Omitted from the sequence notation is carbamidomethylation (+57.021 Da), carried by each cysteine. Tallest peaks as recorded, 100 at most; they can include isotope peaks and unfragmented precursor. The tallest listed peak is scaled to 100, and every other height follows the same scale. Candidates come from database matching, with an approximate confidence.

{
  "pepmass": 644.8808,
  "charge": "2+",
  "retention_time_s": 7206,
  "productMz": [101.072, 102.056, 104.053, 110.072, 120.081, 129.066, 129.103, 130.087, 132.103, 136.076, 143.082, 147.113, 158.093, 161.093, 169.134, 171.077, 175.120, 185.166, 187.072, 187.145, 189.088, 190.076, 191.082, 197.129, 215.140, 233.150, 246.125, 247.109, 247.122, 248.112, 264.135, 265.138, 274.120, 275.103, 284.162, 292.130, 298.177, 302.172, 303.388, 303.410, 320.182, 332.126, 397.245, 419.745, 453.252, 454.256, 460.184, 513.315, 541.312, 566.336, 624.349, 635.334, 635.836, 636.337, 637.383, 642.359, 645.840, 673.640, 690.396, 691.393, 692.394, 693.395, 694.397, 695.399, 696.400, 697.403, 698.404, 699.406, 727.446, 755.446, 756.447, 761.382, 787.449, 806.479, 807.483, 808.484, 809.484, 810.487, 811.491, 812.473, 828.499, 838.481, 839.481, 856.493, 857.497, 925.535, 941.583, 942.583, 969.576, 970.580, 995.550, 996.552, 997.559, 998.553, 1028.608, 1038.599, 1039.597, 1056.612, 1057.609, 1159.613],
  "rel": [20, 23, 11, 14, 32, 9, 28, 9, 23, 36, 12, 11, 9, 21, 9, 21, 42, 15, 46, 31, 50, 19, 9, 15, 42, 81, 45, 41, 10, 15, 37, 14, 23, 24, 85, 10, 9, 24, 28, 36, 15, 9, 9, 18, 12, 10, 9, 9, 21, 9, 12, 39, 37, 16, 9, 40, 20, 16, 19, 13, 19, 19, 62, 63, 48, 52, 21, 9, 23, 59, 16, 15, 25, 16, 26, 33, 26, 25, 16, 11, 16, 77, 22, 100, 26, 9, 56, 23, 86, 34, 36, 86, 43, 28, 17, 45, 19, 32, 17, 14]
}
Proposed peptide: LRDGVTLTLSTL
Conf.: 99%
Elemental formula: C56H101N15O19; Calculated monoisotopic mass: 1287.7398 Da; Error: +5.6 ppm; Share of listed intensity explained: 35%; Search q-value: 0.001; Protein match: Voltage-dependent anion-selective channel (porin, Q94920); Residues: 250-261; Taxon: Drosophila melanogaster; Precursor neutral mass: 1287.747 Da; Termini: one end was not made by the enzyme
Assignments: 132.103 -> y1, 215.140 -> y2-H2O, 233.150 -> y2, 302.172 -> y3-H2O, 320.182 -> y3, 419.745 -> b8-H2O++, 513.315 -> a5, 541.312 -> b5, 624.349 -> b6-H2O, 642.359 -> b6, 727.446 -> a7, 755.446 -> b7, 756.447 -> b7 M+1, 828.499 -> a8, 838.481 -> b8-H2O, 839.481 -> b8-H2O M+1, 856.493 -> b8, 857.497 -> b8 M+1, 941.583 -> a9, 942.583 -> a9 M+1, 969.576 -> b9, 970.580 -> b9 M+1, 1028.608 -> a10, 1038.599 -> b10-H2O, 1039.597 -> b10-H2O M+1, 1056.612 -> b10, 1057.609 -> b10 M+1

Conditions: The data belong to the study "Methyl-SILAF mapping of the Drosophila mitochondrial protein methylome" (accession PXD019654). The sample is from Drosophila melanogaster. Digestion enzyme: trypsin. Fragmentation technique: HCD.